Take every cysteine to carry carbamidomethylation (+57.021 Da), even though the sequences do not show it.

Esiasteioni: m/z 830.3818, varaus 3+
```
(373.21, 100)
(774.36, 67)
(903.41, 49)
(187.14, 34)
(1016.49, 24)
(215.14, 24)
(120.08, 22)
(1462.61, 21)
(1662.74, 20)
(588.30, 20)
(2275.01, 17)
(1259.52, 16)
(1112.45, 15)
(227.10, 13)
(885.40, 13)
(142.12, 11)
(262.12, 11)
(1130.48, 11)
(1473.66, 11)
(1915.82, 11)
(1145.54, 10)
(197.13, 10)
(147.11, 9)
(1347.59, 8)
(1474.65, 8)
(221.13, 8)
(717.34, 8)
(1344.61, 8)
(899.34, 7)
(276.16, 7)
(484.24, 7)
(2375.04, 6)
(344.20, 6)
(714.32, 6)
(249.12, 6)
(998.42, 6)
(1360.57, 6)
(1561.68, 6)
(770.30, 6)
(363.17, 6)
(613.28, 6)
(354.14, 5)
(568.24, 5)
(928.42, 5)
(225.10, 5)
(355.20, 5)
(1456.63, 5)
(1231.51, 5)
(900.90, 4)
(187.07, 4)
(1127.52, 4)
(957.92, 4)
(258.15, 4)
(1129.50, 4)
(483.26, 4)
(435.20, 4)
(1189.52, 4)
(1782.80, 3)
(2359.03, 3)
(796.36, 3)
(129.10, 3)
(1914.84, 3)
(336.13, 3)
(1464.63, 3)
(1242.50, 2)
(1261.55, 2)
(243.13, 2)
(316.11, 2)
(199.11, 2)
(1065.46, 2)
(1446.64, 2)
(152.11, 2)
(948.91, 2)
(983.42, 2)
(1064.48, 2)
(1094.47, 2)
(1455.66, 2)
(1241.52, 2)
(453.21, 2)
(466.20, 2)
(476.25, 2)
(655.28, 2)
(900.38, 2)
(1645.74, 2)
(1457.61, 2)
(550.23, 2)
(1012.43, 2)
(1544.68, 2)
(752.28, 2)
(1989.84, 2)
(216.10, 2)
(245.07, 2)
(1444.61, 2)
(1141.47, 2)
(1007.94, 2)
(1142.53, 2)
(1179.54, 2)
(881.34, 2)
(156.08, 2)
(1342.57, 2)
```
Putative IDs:
1) ITFNVN(deam)HTVDSDELEGESQPEK (confidence 75%)
2) anything else (confidence 25%)
Annotation: 120.08: immonium F, 129.10: y1-H2O, 147.11: y1, 187.07: int. EG, 187.14: a2, 197.13: b2-H2O, 199.11: int. PE-CO, 215.14: b2, 216.10: int. SQ, 221.13: int. TF-CO, 227.10: int. PE, 243.13: int. EL, 245.07: int. DE, 249.12: int. TF, 258.15: y2-H2O, 262.12: int. FN, 276.16: y2, 316.11: int. EGE, 336.13: int. N(deam)HT-H2O, 344.20: b3-H2O, 354.14: int. N(deam)HT, 355.20: y3-H2O, 363.17: int. TFN, 373.21: y3, 466.20: int. NVN(deam)H, 476.25: b4, 483.26: y4-H2O, 484.24: y4-NH3, 588.30: y5, 717.34: y6, 774.36: y7, 885.40: y8-H2O, 903.41: y8, 948.91: y17-H2O++, 957.92: y17++, 1016.49: y9, 1064.48: y19++, 1127.52: y10-H2O, 1129.50: y20-NH3++, 1145.54: y10, 1179.54: y21-H2O++, 1344.61: b12, 1347.59: y12, 1444.61: y13-H2O, 1455.66: b13-H2O, 1456.63: b13-NH3, 1462.61: y13, 1473.66: b13, 1544.68: y14-NH3, 1561.68: y14, 1662.74: y15, 1914.84: y17, 2275.01: y20, 2359.03: y21-NH3

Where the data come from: Organisms in this study: Spodoptera frugiperda and Trichoplusia ni. Conditions of this sample: strain: High Five; material: cells; extract: tryptic peptides, high pH reversed-phase prefractionated; method: MaxQuant Andromeda peak list, HCD FTMS. The peptides come from proteins digested with trypsin. Note that fragments of known charge are reported as if singly charged.